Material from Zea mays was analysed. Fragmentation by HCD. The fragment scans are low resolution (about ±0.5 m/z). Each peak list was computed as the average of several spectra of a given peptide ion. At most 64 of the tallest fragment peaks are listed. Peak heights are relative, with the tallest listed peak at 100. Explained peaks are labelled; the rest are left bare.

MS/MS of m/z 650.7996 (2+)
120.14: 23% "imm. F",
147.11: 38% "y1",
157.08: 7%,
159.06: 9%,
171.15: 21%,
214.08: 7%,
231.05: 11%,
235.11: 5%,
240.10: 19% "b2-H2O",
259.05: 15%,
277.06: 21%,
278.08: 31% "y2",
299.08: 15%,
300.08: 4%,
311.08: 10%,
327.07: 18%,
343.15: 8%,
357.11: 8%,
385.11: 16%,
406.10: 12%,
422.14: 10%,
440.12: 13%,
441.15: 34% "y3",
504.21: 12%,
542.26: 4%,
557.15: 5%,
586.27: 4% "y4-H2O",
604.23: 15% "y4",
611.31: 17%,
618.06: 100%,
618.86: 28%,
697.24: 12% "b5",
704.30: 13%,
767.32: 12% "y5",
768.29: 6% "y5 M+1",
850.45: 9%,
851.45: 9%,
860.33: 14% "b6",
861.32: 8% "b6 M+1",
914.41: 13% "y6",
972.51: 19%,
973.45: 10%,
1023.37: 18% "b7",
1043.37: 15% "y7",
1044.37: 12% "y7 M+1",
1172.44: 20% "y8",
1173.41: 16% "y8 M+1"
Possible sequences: {"KEEFYYYMK": "confident"}
Mods: none
Elemental formula: C63H85N11O17S
Explained intensity: 42%
Cleavages seen: 8 of 8
Order not shown by the fragments: none